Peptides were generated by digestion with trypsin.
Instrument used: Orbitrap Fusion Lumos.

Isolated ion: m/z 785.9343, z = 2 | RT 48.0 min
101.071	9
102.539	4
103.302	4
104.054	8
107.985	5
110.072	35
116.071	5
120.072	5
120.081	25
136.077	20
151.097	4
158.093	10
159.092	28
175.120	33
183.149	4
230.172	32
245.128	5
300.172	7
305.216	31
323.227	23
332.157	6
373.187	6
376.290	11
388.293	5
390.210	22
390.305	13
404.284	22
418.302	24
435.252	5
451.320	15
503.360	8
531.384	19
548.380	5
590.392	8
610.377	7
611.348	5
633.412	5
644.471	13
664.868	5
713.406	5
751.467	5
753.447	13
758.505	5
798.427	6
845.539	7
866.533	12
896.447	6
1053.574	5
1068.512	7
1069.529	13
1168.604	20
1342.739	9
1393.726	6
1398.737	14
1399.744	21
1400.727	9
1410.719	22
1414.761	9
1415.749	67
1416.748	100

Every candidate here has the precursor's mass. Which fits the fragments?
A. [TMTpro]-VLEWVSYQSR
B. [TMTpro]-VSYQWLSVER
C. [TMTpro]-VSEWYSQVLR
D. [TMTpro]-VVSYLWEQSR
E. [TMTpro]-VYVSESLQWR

[TMTpro]-VVSYLWEQSR, labeled D.

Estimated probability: 99%
Matched peaks: 175.120 [y1], 305.216 [cleaved tag], 159.092 [imm(W)], 390.210 [y3], 404.284 [b1], 136.077 [imm(Y)], 753.447 [b4], 866.533 [b5], 376.290 [a1], 158.093 [y1-NH3], 101.071 [imm(Q)], 590.392 [b3], 1068.512 [y8], 373.187 [y3-NH3], 245.128 [y2-NH3]